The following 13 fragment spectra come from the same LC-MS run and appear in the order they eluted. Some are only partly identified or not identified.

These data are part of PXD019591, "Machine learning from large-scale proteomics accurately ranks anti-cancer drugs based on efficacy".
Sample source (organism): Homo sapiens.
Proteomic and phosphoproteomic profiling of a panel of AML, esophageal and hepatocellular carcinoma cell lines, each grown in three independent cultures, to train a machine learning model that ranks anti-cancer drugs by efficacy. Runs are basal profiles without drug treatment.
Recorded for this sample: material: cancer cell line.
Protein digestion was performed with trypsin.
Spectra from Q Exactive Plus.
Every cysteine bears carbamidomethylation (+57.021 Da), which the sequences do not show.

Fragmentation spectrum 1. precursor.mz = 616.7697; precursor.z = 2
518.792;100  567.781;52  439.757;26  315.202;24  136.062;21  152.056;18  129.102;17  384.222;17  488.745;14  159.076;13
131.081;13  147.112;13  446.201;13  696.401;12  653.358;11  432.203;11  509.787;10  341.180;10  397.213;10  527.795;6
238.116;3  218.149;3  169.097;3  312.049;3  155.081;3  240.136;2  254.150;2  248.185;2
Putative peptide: SALS[Phospho]PSKS[Phospho]PAK
Confidence in the match: near certain, 98%
Precursor mass error: -0.2 ppm
Annotated peaks: 129.10 = y1-H2O+, 131.08 = a2+, 147.11 = y1+, 159.08 = b2+, 169.10 = internal PA, 218.15 = y2+, 254.15 = b3-H2O+, 315.20 = y3+, 341.18 = b4-H3PO4+, 384.22 = y4-H3PO4+, 432.20 = y8-H3PO4++, 488.75 = y9-H3PO4++, 567.78 = precursor-H3PO4++, 653.36 = b7-H3PO4+, 696.40 = y7-H3PO4+

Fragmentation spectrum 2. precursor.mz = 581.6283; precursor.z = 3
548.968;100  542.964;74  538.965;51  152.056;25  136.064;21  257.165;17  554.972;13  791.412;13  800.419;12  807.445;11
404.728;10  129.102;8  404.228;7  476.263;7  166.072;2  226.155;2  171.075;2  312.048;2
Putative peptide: no peptide assigned

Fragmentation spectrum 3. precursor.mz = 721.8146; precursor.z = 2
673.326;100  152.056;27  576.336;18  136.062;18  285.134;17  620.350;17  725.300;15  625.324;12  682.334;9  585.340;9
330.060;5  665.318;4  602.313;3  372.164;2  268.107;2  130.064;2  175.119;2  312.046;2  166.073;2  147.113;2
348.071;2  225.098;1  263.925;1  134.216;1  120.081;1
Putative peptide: no reliable match

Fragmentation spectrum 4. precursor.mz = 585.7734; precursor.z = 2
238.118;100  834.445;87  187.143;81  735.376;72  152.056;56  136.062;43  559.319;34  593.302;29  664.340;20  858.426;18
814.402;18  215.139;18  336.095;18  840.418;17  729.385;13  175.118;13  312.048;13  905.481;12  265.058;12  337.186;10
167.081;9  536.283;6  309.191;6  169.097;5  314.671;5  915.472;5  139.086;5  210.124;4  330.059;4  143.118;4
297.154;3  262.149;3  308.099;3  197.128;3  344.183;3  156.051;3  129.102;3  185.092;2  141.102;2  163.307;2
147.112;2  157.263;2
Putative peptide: TIETS[Phospho]PSLSR
Confidence in the match: toss-up, 55%
Other contenders: TIET[Phospho]SPSLSR - long shot, 30%; something else - long shot, 15%
Positional isomers that this scan does not fully resolve.
Taxon: Homo sapiens
Annotated peaks (best match): 175.12 = y1+, 187.14 = a2+, 197.13 = b2-H2O+, 215.14 = b2+, 262.15 = y2+, 314.67 = y6-H3PO4++, 344.18 = b3+, 559.32 = y5+, 729.39 = y7-H3PO4+, 858.43 = y8-H3PO4+

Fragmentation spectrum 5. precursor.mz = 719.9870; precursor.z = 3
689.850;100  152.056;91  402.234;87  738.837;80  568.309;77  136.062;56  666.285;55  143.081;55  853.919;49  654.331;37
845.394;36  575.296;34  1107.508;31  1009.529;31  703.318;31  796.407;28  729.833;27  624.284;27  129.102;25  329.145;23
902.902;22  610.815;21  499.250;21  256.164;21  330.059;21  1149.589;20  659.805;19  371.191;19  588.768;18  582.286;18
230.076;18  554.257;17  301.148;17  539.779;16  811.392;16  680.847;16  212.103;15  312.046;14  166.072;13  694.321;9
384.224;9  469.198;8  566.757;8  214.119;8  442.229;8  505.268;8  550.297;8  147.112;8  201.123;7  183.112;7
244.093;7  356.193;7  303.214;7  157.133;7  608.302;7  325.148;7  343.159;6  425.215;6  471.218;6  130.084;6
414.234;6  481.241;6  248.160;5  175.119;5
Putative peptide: AALDGGVASAAS[Phospho]PESKPS[Phospho]PGTK
Confidence in the match: near certain, 99%
Precursor mass error: -0.0 ppm
Taxon: Homo sapiens
Annotated peaks: 129.10 = y1-H2O+, 130.08 = y1-NH3+, 143.08 = b2+, 147.11 = y1+, 214.12 = internal GGV, 230.08 = internal DGG, 248.16 = y2+, 256.16 = b3+, 301.15 = internal ASAA, 329.15 = internal DGGV, 343.16 = internal LDGG, 371.19 = b4+, 384.22 = y4-H2O+, 402.23 = y4+, 442.23 = internal PESK, 505.27 = y10-H3PO4++, 554.26 = y10++, 568.31 = y6-H3PO4+, 588.77 = y11-H3PO4++, 624.28 = y12-H3PO4++, 659.81 = y13-H3PO4++, 666.29 = y6+, 703.32 = y14-H3PO4++, 738.84 = y15-H3PO4++, 845.39 = y18-H3PO4++, 902.90 = y19-H3PO4++, 1009.53 = y10-H3PO4+, 1107.51 = y10+

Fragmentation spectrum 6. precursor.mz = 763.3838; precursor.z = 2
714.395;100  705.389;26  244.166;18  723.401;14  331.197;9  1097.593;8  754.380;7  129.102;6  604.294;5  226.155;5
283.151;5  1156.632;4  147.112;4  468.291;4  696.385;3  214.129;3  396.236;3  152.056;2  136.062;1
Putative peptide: RGS[Phospho]LTLTISGESPK
Confidence in the match: very likely, 90%
Precursor mass error: -1.2 ppm
Taxon: Homo sapiens
Annotated peaks: 129.10 = y1-H2O+, 147.11 = y1+, 214.13 = b2+, 226.16 = y2-H2O+, 244.17 = y2+, 283.15 = b3-H3PO4+, 331.20 = y3+, 396.24 = b4-H3PO4+, 604.29 = y6+, 714.40 = precursor-H3PO4++, 754.38 = precursor-H2O++, 1097.59 = b11-H3PO4+

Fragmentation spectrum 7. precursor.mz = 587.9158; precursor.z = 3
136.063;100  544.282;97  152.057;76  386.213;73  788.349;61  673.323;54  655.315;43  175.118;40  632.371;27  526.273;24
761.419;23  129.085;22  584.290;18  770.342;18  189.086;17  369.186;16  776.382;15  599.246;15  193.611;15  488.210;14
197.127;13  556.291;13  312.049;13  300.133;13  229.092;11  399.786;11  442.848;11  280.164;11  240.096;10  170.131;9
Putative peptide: TSS[Phospho]FTEQLDEGTPNR
Confidence in the match: toss-up, 50%
Other contenders: TSSFT[Phospho]EQLDEGTPNR - long shot, 30%; something else - long shot, 20%
Positional isomers that this scan does not fully resolve.
Annotated peaks (best match): 175.12 = y1+, 189.09 = b2+, 193.61 = y3++, 369.19 = y3-NH3+, 386.21 = y3+, 526.27 = y5-H2O+, 544.28 = y5+, 655.32 = y6-H2O+, 673.32 = y6+, 770.34 = y7-H2O+, 788.35 = y7+

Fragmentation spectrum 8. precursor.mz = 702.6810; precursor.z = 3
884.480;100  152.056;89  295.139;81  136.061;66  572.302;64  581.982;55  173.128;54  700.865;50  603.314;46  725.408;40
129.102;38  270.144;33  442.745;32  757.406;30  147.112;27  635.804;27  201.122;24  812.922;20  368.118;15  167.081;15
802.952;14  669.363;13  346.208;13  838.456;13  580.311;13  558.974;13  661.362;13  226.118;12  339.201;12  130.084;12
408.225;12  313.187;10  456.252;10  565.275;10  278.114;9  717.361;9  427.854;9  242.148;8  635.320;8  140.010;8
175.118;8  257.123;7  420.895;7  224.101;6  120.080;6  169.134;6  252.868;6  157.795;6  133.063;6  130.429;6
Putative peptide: SLS[Phospho]PQLLQQM[Oxidation]PSKPEGAAK
Confidence in the match: very likely, 85%
Other contenders: S[Phospho]LSPQLLQQM[Oxidation]PSKPEGAAK - long shot, 5%
Positional isomers that this scan does not fully resolve.
Precursor mass error: -0.8 ppm
Taxon: Homo sapiens
Annotated peaks (best match): 129.10 = y1-H2O+, 130.08 = y1-NH3+, 147.11 = y1+, 173.13 = a2+, 201.12 = b2+, 226.12 = internal PQ, 242.15 = internal QL, 257.12 = internal QQ, 270.14 = b3-H3PO4+, 313.19 = internal PSK, 339.20 = internal PQL, 346.21 = y4+, 368.12 = b3+, 442.75 = y9++, 572.30 = y6+, 580.31 = y16+++, 635.32 = y12-H2O++, 635.80 = y12-NH3++, 700.87 = y13++, 725.41 = y14-CH4SO++, 757.41 = y14++, 812.92 = y15-NH3++, 884.48 = y9+

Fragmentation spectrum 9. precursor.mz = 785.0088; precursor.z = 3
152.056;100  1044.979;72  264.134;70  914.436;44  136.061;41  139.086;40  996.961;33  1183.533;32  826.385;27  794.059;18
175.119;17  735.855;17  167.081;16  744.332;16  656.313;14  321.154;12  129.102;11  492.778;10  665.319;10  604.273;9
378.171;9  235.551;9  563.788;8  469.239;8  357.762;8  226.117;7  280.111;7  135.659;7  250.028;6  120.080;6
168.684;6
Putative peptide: S[Phospho]PPGGPEPQDKGPDGLSFYGDR
Confidence in the match: very likely, 90%
Precursor mass error: -0.6 ppm
Taxon: Homo sapiens
Annotated peaks: 120.08 = immonium F, 167.08 = b2-H3PO4+, 175.12 = y1+, 226.12 = internal PQ, 264.13 = b3-H3PO4+, 321.15 = b4-H3PO4+, 378.17 = b5-H3PO4+, 469.24 = internal PQDK, 604.27 = b7-H3PO4+, 656.31 = y12++, 744.33 = y6+, 826.39 = y15++, 914.44 = y8+, 1044.98 = y20++, 1183.53 = y11+

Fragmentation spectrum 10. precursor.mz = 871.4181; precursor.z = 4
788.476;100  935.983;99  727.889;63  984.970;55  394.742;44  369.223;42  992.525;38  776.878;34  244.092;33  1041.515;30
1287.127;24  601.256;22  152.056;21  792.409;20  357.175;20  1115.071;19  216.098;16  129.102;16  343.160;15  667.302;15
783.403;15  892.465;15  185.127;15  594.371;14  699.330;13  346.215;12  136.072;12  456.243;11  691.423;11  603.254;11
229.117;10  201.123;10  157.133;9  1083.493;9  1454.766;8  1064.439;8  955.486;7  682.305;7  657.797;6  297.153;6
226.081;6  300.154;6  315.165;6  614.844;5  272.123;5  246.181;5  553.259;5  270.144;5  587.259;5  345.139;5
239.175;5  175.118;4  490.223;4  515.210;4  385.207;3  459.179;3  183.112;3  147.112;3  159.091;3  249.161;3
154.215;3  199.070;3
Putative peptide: no confident match

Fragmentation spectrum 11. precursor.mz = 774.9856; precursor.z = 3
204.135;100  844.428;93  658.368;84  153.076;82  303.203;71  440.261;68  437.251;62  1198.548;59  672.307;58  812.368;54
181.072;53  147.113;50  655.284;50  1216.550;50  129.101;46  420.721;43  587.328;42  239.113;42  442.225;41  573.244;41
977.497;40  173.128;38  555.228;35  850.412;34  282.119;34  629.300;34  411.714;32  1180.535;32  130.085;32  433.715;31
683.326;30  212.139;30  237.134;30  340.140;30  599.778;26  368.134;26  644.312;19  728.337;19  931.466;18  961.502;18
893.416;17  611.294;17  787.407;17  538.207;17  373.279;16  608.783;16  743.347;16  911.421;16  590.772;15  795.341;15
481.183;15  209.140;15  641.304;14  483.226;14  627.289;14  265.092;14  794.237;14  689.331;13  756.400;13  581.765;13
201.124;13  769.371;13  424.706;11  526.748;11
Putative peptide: no peptide assigned

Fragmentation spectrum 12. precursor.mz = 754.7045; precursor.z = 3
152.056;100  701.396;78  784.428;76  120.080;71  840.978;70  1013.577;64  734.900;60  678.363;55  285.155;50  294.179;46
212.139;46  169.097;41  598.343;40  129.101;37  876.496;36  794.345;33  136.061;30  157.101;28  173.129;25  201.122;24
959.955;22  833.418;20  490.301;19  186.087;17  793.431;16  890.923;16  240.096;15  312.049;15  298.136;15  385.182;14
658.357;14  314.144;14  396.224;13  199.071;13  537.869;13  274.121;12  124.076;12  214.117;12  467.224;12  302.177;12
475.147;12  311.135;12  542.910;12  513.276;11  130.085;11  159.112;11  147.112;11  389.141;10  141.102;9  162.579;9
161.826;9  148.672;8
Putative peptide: unknown

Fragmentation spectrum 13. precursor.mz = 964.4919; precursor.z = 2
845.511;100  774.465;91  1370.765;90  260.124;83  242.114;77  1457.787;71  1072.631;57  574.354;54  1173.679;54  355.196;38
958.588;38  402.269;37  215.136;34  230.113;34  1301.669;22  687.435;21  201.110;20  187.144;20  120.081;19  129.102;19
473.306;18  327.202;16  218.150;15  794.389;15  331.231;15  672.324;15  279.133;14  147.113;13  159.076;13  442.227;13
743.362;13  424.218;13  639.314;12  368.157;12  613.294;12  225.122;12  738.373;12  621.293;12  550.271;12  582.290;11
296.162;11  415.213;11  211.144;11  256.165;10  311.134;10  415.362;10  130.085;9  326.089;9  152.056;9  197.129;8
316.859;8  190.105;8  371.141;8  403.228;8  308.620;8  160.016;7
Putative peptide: SATLSGS[Phospho]ATNLASLTAALAK
Confidence in the match: very likely, 95%
Other contenders: SATLS[Phospho]GSATNLASLTAALAK - long shot, 5%
Positional isomers that this scan does not fully resolve.
Precursor mass error: +1.5 ppm
Taxon: Homo sapiens
Annotated peaks (best match): 129.10 = y1-H2O+, 130.09 = y1-NH3+, 147.11 = y1+, 159.08 = b2+, 187.14 = internal TL-CO, 197.13 = internal TL-H2O, 215.14 = internal TL, 218.15 = y2+, 242.11 = b3-H2O+, 256.17 = internal AAL, 260.12 = b3+, 327.20 = internal AALA, 331.23 = y3+, 355.20 = b4-H2O+, 402.27 = y4+, 442.23 = b5-H2O+, 473.31 = y5+, 574.35 = y6+, 687.44 = y7+, 774.47 = y8+, 845.51 = y9+, 958.59 = y10+, 1072.63 = y11+, 1173.68 = y12+, 1370.77 = y15-H3PO4+, 1457.79 = y16-H3PO4+